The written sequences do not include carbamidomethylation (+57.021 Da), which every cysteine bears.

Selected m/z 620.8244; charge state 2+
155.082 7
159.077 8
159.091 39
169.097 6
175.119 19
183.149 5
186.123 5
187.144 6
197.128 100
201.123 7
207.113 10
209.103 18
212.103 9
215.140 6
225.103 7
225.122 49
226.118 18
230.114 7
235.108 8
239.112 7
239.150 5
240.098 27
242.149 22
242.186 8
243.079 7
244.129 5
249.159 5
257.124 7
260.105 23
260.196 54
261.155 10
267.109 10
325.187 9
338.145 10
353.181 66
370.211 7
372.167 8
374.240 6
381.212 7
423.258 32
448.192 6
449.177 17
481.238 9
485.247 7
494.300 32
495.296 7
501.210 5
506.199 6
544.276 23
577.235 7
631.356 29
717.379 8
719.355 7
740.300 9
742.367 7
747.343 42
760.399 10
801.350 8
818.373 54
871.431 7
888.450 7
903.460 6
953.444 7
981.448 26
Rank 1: [Gln->pyro-Glu]-QLQQEHAYLK (99%)
Modified residues: cyclisation to pyroglutamate on the N-terminus
Molecular formula: C56H85N15O17
Calculated monoisotopic mass: 1239.6248 Da
Error: +7.6 ppm
Share of listed intensity explained: 66%
Backbone bonds with an ion: 7 of 9
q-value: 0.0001
Protein match: Misshapen-like kinase 1 (Mink1, Q9JM52)
Protein positions: 468-477
Species: Mus musculus
Precursor neutral mass: 1239.634 Da
Assignments:
197.13 → a2
207.11 → b2-H2O
209.10 → int(HA)
225.12 → b2
235.11 → int(AY)
239.11 → int(EH-CO)
242.15 → int(LQ)
242.19 → y2-H2O
257.12 → int(QQ)
260.20 → y2
267.11 → int(EH)
325.19 → a3
338.15 → int(EHA)
353.18 → b3
370.21 → int(LQQ)
372.17 → int(HAY)
423.26 → y3
481.24 → b4
485.25 → int(HAYL)
494.30 → y4
501.21 → int(EHAY)
631.36 → y5
747.34 → b6
760.40 → y6
801.35 → b7-NH3
818.37 → b7
871.43 → y7-NH3
888.45 → y7
953.44 → a8
981.45 → b8

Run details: This one is from Mus musculus. The proteins underwent trypsin digestion. Spectra from Q Exactive, fragmentation method HCD.